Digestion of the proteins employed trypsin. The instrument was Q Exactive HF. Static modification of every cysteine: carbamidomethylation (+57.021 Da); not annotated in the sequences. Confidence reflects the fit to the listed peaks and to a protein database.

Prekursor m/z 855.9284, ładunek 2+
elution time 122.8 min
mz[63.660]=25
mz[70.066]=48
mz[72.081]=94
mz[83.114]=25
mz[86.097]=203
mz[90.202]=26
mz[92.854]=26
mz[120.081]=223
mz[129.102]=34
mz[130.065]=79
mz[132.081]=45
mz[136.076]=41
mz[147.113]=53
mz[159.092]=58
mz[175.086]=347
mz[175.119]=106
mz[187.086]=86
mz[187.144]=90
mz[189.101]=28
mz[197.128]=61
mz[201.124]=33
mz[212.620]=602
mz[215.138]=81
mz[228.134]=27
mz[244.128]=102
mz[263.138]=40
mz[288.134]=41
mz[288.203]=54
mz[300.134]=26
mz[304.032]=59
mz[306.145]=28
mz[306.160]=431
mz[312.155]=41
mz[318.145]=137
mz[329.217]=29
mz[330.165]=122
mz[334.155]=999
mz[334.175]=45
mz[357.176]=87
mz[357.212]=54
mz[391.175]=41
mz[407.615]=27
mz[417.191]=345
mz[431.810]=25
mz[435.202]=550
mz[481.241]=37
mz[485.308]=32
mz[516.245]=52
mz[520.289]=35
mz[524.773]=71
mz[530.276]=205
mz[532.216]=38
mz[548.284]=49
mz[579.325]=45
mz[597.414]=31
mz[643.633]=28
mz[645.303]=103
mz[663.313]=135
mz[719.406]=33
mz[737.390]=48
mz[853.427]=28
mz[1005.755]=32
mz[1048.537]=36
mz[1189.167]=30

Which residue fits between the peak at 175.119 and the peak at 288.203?
The gap equals 113.084 and corresponds to leucine or isoleucine (L/I), which has a residue mass of 113.084.

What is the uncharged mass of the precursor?
1709.842 Da [(m/z − 1.00728) × 2].

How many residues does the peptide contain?
A total of 15 residues.

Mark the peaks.
175.119 (y1) | 288.203 (y2) | 579.325 (y5) | 737.390 (y7) | 1048.537 (y10) | 524.773 (y10++) | 334.155 (b2) | 435.202 (b3) | 548.284 (b4) | 663.313 (b5) | 417.191 (b3-H2O) | 530.276 (b4-H2O) | 645.303 (b5-H2O) | 306.160 (a2) | 520.289 (a4) | 187.144 (int TI-CO) | 197.128 (int PV) | 215.138 (int TI) | 288.134 (int WT) | 312.155 (int DPV) | 330.165 (int TID) | 516.245 (int WTID) | 70.066 (imm. P) | 72.081 (imm. V) | 86.097 (imm. L/I) | 120.081 (imm. F) | 159.092 (imm. W)

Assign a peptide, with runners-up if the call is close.
- FWTIDPVDGTSGFIR [0.99]

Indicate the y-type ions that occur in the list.
y1, y2, y5, y7 and y10.